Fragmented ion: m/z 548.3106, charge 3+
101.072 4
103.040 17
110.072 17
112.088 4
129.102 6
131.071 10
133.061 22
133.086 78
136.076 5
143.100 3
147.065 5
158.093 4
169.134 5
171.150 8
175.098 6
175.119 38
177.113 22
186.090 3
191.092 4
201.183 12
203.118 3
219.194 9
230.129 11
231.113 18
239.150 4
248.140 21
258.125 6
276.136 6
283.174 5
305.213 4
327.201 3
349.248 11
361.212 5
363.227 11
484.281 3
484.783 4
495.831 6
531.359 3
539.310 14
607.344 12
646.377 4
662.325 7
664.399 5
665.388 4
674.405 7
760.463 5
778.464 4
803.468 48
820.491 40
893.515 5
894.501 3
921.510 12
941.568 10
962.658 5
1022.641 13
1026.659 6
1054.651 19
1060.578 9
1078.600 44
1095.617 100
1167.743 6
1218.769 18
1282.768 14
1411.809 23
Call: [iTRAQ8plex]-M[Oxidation]K[iTRAQ8plex]GLIDEVN (confidence 65%)
Observed mass: 1641.910 Da
Peak assignments: 133.061 (y1), 941.568 (b3), 1054.651 (b4), 1167.743 (b5), 1282.768 (b6), 1411.809 (b7), 1218.769 (b6-CH4SO), 1026.659 (a4), 305.213 (tag ion)

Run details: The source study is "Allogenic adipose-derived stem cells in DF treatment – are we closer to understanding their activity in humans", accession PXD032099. The biological material was derived from Homo sapiens. Sample details: material: wound scraping; clinical group: neuropathic diabetic foot ulcer. Digestion protease: trypsin. These spectra were measured on Q Exactive. Fragment m/z values are singly charged equivalents where a charge could be assigned, and as recorded otherwise.